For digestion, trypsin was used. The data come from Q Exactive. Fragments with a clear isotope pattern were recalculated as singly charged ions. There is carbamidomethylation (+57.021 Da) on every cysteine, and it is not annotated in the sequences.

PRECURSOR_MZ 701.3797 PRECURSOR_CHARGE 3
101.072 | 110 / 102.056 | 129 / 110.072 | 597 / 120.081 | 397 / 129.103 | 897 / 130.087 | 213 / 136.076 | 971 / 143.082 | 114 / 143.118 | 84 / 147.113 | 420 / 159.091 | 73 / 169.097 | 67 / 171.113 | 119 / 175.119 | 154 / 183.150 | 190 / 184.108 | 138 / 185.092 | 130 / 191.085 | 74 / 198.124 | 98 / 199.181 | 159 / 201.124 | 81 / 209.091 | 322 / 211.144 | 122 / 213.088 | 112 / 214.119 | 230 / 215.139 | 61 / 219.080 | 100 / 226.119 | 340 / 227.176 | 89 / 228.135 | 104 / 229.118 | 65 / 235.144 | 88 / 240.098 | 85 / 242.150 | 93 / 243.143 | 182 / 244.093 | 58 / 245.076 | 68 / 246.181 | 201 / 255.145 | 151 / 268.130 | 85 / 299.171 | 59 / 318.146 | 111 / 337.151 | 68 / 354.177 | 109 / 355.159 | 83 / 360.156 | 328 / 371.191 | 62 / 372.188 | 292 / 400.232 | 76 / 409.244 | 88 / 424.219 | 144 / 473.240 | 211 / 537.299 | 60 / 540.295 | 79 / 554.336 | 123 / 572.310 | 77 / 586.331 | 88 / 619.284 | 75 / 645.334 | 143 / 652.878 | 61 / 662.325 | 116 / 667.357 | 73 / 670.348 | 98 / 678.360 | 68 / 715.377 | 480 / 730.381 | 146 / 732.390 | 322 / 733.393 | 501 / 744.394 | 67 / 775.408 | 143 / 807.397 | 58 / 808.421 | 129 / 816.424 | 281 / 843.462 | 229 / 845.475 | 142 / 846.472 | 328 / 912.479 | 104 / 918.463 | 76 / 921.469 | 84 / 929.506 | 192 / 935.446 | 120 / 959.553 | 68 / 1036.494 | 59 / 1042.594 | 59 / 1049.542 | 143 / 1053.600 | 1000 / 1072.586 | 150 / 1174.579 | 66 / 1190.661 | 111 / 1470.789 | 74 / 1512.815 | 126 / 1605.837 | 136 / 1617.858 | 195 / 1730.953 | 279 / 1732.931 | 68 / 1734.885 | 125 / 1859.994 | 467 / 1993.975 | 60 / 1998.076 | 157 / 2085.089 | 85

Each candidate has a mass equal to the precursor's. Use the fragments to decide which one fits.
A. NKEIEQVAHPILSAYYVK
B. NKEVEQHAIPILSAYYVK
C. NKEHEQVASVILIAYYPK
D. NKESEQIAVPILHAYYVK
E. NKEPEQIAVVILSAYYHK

Best fit: A
Matching the b and y ions to the spectrum gives 15 for A, 12 for B, 5 for C, 8 for D and 5 for E.

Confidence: 99%
Peaks accounted for: immonium Q 101.07, immonium E 102.06, immonium H 110.07, y1-H2O 129.10, y1-NH3 130.09, immonium Y 136.08, y1 147.11, b2-NH3 226.12, b2 243.14, y2 246.18, internal QVA 299.17, b3-H2O 354.18, b3-NH3 355.16, internal IEQ 371.19, b3 372.19, y3 409.24, y4 572.31, y6 730.38, y7 843.46, b8 912.48, b9 1049.54, y9 1053.60, y10 1190.66, b14-H2O 1512.82, y14 1617.86, y15 1730.95, y16 1859.99